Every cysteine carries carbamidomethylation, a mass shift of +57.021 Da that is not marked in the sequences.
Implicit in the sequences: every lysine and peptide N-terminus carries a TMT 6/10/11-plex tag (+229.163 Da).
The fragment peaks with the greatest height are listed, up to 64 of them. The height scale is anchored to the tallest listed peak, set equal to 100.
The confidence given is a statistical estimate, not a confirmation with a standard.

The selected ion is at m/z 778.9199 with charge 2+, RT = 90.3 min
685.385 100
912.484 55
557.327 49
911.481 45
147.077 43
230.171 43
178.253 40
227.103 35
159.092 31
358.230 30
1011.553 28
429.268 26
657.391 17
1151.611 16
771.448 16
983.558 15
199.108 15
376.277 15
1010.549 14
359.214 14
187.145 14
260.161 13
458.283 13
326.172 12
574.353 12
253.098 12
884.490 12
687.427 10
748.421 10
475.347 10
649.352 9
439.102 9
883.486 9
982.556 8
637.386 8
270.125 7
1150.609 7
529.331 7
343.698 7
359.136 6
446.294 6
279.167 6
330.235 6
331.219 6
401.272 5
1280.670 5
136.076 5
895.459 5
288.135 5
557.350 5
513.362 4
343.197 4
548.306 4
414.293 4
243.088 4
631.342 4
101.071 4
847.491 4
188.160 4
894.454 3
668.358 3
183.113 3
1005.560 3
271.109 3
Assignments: 147.077 [y1] | 260.161 [y2] | 358.230 [b1] | 429.268 [b2] | 557.327 [b3] | 685.385 [b4] | 911.481 [b6] | 1010.549 [b7] | 343.197 [y3-H2O] | 668.358 [b4-NH3] | 894.454 [b6-NH3] | 330.235 [a1] | 401.272 [a2] | 529.331 [a3] | 657.391 [a4] | 883.486 [a6] | 982.556 [a7] | 199.108 [int. PE-CO] | 227.103 [int. PE] | 270.125 [int. WT-H2O] | 288.135 [int. WT] | 326.172 [int. PEV] | 101.071 [Imm-Q] | 159.092 [Imm-W] | 230.171 [intact tag]
Match: QAQQPEVWTIQ - secure
Mods: only the fixed ones | Chemical formula: C67[13C]4H110N17[15N]O21 | Theoretical neutral mass: 1555.8197 Da | Matched intensity: 56% | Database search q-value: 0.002 | Taxon: Desulfitobacterium hafniense | Measured neutral mass: 1555.825 Da | Cleavage: one end was not made by the enzyme | Order not fixed by the main ion series: P5-E6, W8-T9

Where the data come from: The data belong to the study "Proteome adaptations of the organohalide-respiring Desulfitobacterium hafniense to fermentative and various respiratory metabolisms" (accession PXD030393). Origin (species): Desulfitobacterium hafniense DCB-2. The sample: strain: DCB-2; material: cells; extract: OFF-Gel peptide fraction; fraction: 01. The digesting enzyme was trypsin. Note that the data were acquired on Orbitrap Fusion Lumos with HCD fragmentation.